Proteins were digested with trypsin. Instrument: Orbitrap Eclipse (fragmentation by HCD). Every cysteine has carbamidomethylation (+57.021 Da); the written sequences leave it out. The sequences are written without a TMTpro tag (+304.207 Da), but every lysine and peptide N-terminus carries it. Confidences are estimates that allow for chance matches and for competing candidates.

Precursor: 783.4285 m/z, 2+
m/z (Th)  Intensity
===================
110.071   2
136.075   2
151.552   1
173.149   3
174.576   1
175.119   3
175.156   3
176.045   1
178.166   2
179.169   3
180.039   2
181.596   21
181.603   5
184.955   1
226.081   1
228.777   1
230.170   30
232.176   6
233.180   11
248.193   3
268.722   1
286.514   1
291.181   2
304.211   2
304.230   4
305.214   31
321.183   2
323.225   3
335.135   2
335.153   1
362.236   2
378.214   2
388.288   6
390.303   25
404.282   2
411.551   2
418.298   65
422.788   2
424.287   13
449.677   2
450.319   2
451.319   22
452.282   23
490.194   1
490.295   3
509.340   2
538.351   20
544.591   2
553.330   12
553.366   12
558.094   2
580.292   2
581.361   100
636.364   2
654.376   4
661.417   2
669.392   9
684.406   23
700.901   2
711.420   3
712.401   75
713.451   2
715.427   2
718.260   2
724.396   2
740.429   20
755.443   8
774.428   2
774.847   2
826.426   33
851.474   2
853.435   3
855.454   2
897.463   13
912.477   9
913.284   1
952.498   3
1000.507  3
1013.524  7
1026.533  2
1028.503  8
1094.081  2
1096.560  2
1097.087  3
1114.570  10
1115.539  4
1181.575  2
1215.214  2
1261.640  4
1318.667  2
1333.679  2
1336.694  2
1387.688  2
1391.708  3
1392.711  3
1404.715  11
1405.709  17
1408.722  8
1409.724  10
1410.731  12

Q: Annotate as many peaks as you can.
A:
| m/z | ion |
|---|---|
| 451.32 | y1 |
| 538.35 | y2 |
| 669.39 | y3 |
| 740.43 | y4 |
| 855.45 | y5 |
| 912.48 | y6 |
| 1013.52 | y7 |
| 1114.57 | y8 |
| 452.28 | b1 |
| 553.33 | b2 |
| 654.38 | b3 |
| 826.43 | b5 |
| 897.46 | b6 |
| 1028.50 | b7 |
| 1115.54 | b8 |
| 1096.56 | y8-H2O |
| 636.36 | b3-H2O |
| 424.29 | a1 |
| 1000.51 | a7 |
| 774.43 | prec-H2O^2+ |
| 305.21 | intact tag |

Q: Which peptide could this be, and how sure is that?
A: FTTGDAMSK [firm]

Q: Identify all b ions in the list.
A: b1, b2, b3, b5, b6, b7 and b8.

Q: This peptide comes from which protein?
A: Coactosin-like protein (Cotl1, Q9CQI6), residues 64 to 72.

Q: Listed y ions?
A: y1, y2, y3, y4, y5, y6, y7 and y8.

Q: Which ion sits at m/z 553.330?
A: The peak at m/z 553.330 comes from b2, that is, the first 2 residues (FT), charge 1+.